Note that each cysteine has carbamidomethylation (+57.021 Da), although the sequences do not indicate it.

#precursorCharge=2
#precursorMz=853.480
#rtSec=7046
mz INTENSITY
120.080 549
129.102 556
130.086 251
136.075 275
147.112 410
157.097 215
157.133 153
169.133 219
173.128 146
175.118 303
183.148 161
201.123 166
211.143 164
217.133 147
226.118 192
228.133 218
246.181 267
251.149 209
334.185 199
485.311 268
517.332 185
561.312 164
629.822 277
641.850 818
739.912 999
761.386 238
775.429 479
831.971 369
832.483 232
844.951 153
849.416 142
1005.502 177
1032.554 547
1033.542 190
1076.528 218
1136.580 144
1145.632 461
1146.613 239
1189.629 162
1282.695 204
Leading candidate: [+43.0058]-IAPVHIDSEAISALVK
Estimated confidence: 90%
PTMs: carbamylation on the N-terminus
Elemental formula: C76H128N20O24
Share of listed intensity explained: 62%
Bond coverage: 10 of 15
Source protein: Sister chromatid cohesion protein PDS5 homolog A (PDS5A, Q29RF7)
Position in protein: 618-633
Taxon: Homo sapiens
Order taken from the database: P3-V4, D7-E9, S12-L14
Fragment ions: 129.102 [a1], 130.086 [y1-NH3], 147.112 [y1], 157.097 [b1], 173.128 [internal IS-CO], 201.123 [internal IS], 228.133 [b2], 246.181 [y2], 251.149 [internal HI], 334.185 [internal PVH], 517.332 [y5], 561.312 [b5], 629.822 [b12-H2O++], 641.850 [y12++], 739.912 [y14++], 775.429 [y15++], 1005.502 [b9], 1032.554 [y10], 1076.528 [b10], 1145.632 [y11], 1282.695 [y12]

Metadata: The sample analysed here came from Homo sapiens. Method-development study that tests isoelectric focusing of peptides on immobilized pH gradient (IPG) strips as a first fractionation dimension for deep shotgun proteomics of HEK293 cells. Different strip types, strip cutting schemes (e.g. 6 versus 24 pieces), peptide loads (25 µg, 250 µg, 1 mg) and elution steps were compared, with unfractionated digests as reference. The sample: run type: fraction series; strain: HEK293; material: cells; dose: 1 mg peptide; fraction: 02. Protein digestion was performed with trypsin. Fragmentation was carried out by HCD.